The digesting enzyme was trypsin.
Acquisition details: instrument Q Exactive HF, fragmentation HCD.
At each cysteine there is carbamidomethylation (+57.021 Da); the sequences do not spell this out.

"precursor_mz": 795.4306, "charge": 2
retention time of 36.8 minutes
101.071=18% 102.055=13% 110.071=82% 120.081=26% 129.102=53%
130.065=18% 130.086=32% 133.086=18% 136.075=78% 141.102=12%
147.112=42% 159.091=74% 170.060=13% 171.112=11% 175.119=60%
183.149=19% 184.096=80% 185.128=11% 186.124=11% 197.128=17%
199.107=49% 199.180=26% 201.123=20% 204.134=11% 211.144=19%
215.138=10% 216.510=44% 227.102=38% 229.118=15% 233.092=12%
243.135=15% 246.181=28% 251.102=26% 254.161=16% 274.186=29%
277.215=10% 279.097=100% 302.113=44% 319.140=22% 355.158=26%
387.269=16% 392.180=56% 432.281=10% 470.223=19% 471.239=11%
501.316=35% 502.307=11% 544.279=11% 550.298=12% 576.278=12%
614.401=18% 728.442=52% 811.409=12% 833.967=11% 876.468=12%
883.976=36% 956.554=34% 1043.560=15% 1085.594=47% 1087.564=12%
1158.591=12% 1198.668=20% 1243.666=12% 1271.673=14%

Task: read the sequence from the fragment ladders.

Precursor at m/z 795.4306 and 2+, hence neutral mass 1588.847 Da.

The y ions, taken from the C-terminus, build up from water plus a proton (19.018):
y1 175.119: +156.101 = R
y2 274.186: +99.067 = V
y3 387.269: +113.083 = L/I
y4 501.316: +114.047 = N
y5 614.401: +113.085 = L/I
y6 728.442: +114.041 = N
y 956.554: +228.112 = a gap that could be D + L/I, or E + V, or M + P
y 1085.594: +129.040 = E
y 1198.668: +113.074 = L/I
Subtract the last y ion from the whole peptide (MH+): 391.19 = a gap that this step does not resolve

b series, reading in from the N-terminus, initial value a proton (1.007):
b2 279.097: +278.090 = a gap that could be D + Y, or F + M, or M + M(+15.99)
b3 392.180: +113.083 = L/I

That gives {278.090}LLE{228.112}NLNLVR; these steps do not settle the rest. L is written for L/I.

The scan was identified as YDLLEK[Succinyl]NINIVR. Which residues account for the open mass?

YD weighs 278.090, for the gap of 278.090.
K[Succinyl] weighs 228.111, for the gap of 228.112.
Calculated mass 1588.846 Da; observed 1588.847 Da.

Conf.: 99%
Labelled peaks: 175.12 -> y1 +R, 274.19 -> y2 +V, 387.27 -> y3 +I, 501.32 -> y4 +N, 614.40 -> y5 +I, 728.44 -> y6 +N, 956.55 -> y7 +K[Succinyl], 1085.59 -> y8 +E, 1198.67 -> y9 +L, 279.10 -> b2 +YD, 392.18 -> b3 +L, 251.10 -> a2, 102.06 -> imm(E), 136.08 -> imm(Y)